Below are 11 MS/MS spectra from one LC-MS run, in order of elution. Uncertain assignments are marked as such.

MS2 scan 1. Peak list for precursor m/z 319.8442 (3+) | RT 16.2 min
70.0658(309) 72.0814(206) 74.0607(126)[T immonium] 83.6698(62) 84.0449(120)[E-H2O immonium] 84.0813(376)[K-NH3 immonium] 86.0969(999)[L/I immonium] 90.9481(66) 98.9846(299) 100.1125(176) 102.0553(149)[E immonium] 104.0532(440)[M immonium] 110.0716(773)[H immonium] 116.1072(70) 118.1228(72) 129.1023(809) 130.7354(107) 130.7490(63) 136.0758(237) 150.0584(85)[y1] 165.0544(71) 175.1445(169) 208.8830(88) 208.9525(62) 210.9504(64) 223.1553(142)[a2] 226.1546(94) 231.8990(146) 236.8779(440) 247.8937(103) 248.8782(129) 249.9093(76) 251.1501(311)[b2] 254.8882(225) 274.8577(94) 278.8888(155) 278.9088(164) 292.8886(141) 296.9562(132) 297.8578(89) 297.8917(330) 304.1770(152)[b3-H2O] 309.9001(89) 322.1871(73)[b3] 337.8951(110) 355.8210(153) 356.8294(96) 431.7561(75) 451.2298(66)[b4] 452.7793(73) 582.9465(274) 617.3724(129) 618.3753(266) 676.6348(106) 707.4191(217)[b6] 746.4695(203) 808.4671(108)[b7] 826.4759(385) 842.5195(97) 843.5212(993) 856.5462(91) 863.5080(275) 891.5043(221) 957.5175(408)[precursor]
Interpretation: HLAEKKTM [0.98]
Formula: C41H72N12O12S; Precursor mass error: -0.6 ppm; Bonds covered: 5 of 7

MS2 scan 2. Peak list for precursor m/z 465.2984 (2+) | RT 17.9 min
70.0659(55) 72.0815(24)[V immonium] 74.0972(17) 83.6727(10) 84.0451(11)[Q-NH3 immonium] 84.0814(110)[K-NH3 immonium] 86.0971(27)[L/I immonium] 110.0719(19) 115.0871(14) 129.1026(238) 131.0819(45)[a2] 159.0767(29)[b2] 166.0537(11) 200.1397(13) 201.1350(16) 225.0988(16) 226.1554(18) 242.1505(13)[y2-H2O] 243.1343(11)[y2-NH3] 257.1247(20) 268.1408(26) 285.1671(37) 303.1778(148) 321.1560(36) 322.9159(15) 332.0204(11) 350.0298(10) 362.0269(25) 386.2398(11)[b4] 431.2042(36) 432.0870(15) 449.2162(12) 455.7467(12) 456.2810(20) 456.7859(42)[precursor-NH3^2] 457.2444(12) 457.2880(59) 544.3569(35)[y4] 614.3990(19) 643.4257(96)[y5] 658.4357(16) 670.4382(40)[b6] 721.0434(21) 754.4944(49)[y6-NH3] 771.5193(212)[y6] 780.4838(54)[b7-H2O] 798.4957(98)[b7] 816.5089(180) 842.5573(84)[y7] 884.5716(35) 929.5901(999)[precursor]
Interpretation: SAKVRKQL [0.99]
Formula: C40H76N14O11; Precursor mass error: +0.5 ppm; Bonds covered: 6 of 7

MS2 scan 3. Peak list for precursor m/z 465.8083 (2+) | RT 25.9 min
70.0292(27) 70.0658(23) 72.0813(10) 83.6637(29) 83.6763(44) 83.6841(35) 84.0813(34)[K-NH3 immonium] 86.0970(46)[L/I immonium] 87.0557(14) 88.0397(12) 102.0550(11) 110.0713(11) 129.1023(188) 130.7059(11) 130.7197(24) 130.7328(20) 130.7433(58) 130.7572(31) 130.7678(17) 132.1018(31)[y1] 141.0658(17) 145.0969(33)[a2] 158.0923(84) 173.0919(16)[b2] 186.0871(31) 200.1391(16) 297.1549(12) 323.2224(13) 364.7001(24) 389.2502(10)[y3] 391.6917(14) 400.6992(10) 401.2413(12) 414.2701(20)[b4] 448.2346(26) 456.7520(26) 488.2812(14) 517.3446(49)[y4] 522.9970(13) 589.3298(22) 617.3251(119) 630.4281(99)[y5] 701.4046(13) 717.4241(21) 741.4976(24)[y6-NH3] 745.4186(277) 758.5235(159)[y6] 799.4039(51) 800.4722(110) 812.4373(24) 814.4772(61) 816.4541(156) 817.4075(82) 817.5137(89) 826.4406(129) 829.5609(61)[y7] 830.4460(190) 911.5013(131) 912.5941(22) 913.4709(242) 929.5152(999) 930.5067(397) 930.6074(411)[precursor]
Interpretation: TAKLKRTL [0.90]
Formula: C41H79N13O11; Precursor mass error: -0.2 ppm; Bonds covered: 6 of 7

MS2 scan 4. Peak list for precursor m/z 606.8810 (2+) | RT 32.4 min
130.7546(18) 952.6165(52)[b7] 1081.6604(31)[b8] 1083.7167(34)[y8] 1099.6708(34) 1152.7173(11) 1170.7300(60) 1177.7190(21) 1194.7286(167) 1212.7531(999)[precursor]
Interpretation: EIRRKLREL [0.45] or ELRRKIREL [0.45]
Leucine and isoleucine cannot be told apart here.

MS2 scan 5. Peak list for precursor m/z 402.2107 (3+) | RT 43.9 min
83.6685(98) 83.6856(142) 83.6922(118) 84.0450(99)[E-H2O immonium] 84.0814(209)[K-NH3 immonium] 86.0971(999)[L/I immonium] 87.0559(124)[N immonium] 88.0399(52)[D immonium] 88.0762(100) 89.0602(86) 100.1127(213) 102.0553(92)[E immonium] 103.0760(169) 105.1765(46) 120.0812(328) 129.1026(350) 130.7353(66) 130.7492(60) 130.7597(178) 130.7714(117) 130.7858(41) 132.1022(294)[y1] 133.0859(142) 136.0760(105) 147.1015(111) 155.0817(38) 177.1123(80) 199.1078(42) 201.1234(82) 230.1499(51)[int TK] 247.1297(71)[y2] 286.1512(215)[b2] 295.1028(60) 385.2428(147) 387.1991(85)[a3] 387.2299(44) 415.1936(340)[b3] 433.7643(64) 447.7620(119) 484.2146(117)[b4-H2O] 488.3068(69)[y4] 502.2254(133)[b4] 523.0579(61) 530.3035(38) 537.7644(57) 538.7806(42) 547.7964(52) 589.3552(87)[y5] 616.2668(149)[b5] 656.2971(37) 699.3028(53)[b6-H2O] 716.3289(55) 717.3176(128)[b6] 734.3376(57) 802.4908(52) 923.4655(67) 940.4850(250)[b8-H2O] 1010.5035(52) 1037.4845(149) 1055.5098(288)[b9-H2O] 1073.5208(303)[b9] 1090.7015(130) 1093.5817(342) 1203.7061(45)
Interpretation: REESNTKIDL [0.99]
Formula: C49H85N15O20; Precursor mass error: +0.6 ppm; Bonds covered: 7 of 9

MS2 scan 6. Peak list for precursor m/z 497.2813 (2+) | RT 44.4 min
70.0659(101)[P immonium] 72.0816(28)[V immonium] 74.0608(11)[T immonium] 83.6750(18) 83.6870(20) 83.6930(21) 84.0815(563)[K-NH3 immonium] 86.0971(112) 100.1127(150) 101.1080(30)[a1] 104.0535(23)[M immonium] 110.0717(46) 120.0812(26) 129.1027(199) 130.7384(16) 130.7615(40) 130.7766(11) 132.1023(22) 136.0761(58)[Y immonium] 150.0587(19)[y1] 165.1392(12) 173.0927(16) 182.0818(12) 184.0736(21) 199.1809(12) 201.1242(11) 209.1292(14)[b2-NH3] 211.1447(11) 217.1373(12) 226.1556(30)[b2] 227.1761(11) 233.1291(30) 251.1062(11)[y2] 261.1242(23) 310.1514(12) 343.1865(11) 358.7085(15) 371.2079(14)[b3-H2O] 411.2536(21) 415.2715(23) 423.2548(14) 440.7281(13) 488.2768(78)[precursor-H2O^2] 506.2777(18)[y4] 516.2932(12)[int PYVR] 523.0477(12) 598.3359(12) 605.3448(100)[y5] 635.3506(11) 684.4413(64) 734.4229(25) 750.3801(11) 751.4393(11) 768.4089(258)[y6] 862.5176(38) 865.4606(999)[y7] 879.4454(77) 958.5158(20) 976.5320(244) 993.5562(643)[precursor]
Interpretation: KPYVRVTM [0.99]
Formula: C45H76N12O11S; Precursor mass error: +0.3 ppm; Bonds covered: 6 of 7

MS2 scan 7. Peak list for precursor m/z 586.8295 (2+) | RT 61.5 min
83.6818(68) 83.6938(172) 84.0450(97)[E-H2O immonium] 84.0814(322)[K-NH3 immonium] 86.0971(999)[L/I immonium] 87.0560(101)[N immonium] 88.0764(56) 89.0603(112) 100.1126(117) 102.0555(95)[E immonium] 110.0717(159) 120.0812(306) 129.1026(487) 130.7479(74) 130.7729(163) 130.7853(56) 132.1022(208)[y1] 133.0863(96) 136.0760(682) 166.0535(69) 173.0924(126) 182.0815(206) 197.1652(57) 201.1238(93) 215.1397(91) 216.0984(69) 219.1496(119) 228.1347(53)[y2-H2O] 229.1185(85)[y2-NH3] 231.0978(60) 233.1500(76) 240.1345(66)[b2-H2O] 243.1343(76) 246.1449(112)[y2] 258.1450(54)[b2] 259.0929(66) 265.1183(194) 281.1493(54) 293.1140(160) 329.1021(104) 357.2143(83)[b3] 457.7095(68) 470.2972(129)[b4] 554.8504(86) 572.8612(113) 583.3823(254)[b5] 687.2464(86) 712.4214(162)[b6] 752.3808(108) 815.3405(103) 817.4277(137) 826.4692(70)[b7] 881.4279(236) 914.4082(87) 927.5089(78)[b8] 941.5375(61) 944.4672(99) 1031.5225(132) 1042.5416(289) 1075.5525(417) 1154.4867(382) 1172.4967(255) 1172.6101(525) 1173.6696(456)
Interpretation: KEVLLENTNL [0.99]
Formula: C51H89N13O18; Precursor mass error: -0.3 ppm; Bonds covered: 8 of 9

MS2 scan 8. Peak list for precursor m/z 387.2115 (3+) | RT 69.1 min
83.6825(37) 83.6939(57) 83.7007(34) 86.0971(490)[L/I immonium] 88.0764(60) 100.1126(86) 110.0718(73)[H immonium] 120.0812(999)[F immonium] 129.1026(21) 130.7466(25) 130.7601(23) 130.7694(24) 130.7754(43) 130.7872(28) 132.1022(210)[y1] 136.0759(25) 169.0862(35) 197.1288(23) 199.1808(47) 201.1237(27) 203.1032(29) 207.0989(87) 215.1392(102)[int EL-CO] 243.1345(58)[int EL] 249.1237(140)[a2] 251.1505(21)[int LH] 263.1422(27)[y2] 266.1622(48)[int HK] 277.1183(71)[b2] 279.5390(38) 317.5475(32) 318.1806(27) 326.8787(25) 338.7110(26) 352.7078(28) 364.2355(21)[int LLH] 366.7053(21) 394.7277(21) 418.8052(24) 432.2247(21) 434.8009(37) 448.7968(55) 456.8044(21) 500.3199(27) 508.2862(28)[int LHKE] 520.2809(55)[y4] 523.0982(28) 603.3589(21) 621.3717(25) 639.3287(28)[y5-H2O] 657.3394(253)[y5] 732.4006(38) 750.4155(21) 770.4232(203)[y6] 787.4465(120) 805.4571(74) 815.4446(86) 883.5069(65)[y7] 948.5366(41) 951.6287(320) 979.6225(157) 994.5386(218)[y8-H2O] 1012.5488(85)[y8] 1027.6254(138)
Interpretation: FELLHKEML [0.99]
Formula: C54H86N12O14S; Precursor mass error: +1.7 ppm; Bonds covered: 7 of 8

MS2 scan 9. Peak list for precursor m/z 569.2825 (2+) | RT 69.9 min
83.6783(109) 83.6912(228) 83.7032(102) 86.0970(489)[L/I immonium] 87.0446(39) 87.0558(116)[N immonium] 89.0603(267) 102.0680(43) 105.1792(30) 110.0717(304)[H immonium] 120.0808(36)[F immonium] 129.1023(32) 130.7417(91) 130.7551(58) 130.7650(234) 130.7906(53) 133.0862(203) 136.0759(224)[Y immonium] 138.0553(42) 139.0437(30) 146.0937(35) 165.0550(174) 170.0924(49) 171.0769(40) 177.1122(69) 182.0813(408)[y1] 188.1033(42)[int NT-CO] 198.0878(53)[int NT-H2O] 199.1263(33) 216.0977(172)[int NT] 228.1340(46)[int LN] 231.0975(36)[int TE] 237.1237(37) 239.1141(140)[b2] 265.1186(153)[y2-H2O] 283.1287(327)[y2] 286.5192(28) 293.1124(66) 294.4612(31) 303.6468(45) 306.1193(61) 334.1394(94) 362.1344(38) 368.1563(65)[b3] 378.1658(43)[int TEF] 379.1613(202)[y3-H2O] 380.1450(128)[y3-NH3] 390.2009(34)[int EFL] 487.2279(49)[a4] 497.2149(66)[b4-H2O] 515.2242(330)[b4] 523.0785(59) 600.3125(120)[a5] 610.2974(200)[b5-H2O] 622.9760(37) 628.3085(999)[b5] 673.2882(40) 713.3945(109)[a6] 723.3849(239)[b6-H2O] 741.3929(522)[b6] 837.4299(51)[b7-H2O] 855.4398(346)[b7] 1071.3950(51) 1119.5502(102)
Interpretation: HTEFLLNTY [0.99]
Formula: C53H76N12O16; Precursor mass error: +0.2 ppm; Bonds covered: 7 of 8

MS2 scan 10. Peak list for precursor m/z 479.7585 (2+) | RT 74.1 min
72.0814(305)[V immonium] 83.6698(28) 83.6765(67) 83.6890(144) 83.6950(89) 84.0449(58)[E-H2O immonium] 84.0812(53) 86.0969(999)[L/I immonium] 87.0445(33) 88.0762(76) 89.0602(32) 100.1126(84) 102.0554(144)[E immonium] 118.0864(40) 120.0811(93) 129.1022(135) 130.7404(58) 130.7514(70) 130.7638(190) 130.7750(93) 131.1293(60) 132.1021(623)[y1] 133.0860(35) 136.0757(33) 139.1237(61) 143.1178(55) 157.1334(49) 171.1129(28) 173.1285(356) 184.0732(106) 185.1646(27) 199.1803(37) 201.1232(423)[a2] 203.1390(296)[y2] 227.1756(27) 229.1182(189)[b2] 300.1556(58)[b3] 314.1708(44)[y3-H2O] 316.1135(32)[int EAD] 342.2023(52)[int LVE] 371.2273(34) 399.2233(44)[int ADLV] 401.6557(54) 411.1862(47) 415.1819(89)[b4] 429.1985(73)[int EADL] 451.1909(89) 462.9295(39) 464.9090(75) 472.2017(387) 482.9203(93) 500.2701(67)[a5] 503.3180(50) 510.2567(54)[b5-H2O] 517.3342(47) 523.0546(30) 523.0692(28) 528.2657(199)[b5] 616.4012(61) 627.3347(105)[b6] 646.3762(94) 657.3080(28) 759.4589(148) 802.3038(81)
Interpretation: VEADLVEAL [0.99]
Formula: C42H71N9O16; Precursor mass error: +0.6 ppm; Bonds covered: 7 of 8

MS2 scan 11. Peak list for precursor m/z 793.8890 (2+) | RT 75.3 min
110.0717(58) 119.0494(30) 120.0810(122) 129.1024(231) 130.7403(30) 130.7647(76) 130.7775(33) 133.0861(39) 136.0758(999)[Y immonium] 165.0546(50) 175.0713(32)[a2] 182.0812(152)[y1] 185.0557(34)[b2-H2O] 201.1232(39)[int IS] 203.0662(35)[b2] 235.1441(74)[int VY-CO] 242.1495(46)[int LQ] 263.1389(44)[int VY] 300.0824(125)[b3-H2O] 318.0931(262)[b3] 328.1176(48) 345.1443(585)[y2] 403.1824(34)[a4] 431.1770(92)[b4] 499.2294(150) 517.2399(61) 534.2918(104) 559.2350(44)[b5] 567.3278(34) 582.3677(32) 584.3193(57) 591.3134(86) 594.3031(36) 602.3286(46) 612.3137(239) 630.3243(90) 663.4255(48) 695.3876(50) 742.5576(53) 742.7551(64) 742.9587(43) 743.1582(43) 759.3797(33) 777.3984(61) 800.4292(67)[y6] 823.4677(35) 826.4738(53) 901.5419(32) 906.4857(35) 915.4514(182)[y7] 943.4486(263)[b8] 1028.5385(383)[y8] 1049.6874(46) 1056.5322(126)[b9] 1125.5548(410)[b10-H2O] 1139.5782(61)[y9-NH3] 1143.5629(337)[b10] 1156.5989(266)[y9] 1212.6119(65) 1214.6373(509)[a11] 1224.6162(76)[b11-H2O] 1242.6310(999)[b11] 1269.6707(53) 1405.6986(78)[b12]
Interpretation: DSDLQLDRISVYY [0.99]
Formula: C70H107N17O25; Precursor mass error: +0.7 ppm; Bonds covered: 11 of 12

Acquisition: Biological source: Homo sapiens. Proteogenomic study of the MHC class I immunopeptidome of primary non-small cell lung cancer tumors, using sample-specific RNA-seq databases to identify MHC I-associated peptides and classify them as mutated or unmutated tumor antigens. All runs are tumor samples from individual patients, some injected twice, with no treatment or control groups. No protease step here; the peptides were measured undigested. These spectra were measured on orbitrap.